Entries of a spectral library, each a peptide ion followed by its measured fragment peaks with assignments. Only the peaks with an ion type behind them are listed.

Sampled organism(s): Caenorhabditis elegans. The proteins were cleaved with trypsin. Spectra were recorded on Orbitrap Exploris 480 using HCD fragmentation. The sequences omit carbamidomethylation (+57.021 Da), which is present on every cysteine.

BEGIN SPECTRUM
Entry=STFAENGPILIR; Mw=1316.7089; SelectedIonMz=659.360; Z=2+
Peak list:
[120.080, 999][immonium F] [161.091, 120][a2] [175.118, 223][y1] [189.085, 156][b2] [288.202, 156][y2] [318.143, 423][b3-H2O] [336.154, 126][b3] [401.284, 180][y3] [407.192, 89][b4] [668.442, 499][y6]
[782.483, 663][y7] [894.507, 107][y8-NH3] [911.526, 628][y8] [965.539, 90][y9-NH3] [982.562, 628][y9] [1129.626, 214][y10]
END SPECTRUM
Match confidence: confident

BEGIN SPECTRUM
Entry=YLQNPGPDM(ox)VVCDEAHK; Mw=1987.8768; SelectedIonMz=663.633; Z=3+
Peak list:
[129.101, 67][y1-H2O] [136.075, 666][immonium Y] [147.112, 92][y1] [212.103, 51][internal NP] [215.114, 74][internal QN-CO] [242.148, 60][internal LQ] [243.107, 172][internal QN] [249.158, 515][a2] [277.154, 223][b2] [284.172, 123][y2]
[367.159, 110][internal PGPD] [380.159, 84][y6 2+] [405.210, 129][b3] [429.688, 79][y7 2+] [484.249, 70][y4] [502.227, 62][b4-NH3] [519.258, 100][b4] [599.275, 76][y5] [658.782, 145][y11 2+] [687.295, 112][y12 2+]
[703.820, 145][y13-CH4SO 2+] [726.806, 71][y13-H2O 2+] [727.315, 95][y13-NH3 2+] [735.816, 999][y13 2+] [759.305, 367][y6] [783.839, 90][y14-H2O 2+] [792.844, 108][y14 2+] [840.361, 93][y7-H2O] [847.872, 75][y15-H2O 2+] [848.358, 95][y15-NH3 2+]
[858.376, 228][y7] [957.443, 149][y8] [1032.433, 66][b9]
END SPECTRUM
Match confidence: confident

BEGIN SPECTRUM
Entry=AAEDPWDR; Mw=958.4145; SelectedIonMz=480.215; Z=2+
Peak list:
[143.081, 421][b2] [173.091, 55][internal AE-CO] [175.118, 215][y1] [201.086, 73][internal AE] [227.066, 54][internal ED-H2O] [245.076, 72][internal ED] [272.125, 56][b3] [284.138, 23][internal PW] [287.141, 262][y4 2+] [290.145, 38][y2]
[316.113, 47][internal AED] [344.655, 36][y5 2+] [387.153, 30][b4] [476.224, 71][y3] [556.251, 38][y4-NH3] [573.275, 999][y4] [688.302, 179][y5] [799.333, 66][y6-H2O] [817.343, 248][y6] [888.376, 49][y7]
END SPECTRUM
Match confidence: confident